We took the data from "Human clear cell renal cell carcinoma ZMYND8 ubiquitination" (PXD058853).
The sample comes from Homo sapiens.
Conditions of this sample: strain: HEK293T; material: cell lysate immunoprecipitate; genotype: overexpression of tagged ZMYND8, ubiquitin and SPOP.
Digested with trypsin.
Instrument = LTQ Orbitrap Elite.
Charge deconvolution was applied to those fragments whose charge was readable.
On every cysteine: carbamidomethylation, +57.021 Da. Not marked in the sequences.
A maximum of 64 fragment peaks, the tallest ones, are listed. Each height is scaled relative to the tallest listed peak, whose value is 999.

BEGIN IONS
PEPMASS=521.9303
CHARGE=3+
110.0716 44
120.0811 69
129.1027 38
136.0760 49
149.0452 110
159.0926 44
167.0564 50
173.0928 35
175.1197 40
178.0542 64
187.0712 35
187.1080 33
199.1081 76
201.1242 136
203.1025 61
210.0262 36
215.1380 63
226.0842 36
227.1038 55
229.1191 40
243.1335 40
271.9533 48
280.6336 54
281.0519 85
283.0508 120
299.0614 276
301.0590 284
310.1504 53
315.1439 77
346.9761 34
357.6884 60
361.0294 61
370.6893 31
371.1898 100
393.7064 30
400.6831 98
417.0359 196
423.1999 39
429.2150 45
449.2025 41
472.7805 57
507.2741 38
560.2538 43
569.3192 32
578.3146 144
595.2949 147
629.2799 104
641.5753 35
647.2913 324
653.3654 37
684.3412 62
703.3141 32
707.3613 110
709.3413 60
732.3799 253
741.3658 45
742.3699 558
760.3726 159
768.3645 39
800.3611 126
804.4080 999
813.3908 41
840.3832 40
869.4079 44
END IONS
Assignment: GEHVHSLPEASVSSK
Match probability: 0.99
Mods: none
Precursor error: +0.1 ppm
Backbone bonds with an ion: 9 of 14
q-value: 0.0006
Species: Homo sapiens
Assigned peaks:
imm H	110.07
y1-18	129.10
b2	187.07
internal-SV	187.11
internal-PE-28	199.11
internal-SL	201.12
internal-PE	227.10
b5^2	280.63
b6-18^2	315.14
y8-18^2	393.71
b4	423.20
b8^2	429.22
y5	507.27
b5	560.25
y6	578.31
b6-18	629.28
b6	647.29
y7	707.36
b14^2	709.34
a7	732.38
b7-18	742.37
b7	760.37
y8	804.41